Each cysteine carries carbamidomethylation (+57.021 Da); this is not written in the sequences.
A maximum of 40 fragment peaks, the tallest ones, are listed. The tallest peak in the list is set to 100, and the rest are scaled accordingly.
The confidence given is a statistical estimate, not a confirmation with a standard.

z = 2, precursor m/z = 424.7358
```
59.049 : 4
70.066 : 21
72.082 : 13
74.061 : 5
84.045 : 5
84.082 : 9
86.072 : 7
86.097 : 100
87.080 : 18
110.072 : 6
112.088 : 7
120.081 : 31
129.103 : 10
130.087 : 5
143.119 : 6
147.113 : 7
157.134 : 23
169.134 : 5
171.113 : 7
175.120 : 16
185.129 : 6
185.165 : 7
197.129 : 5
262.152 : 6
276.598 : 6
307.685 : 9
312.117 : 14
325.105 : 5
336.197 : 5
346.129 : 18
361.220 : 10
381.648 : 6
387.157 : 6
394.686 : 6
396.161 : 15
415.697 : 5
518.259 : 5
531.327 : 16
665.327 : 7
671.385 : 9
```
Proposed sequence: LGM(+15.99)GLVSR
Certainty: 99%
Mods: oxidation on M3
Elemental formula: C35H65N11O11S
Monoisotopic mass: 847.4586 Da
Share of listed intensity explained: 40%
Bond coverage: 5 of 7
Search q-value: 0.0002
Species: Homo sapiens
Order taken from the database: L1-G2, G4-L5
Annotation: Imm-V (72.082), Imm-L/I (86.097), Imm-R-17 (112.088), a2 (143.119), b2 (171.113), y1 (175.120), y2 (262.152), y3 (361.220), y5 (531.327), y7-64 (671.385)

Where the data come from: The sample derives from Homo sapiens. Conditions of this sample: time: 1 h; method: label-free. Digestion of the proteins employed trypsin. These are HCD spectra.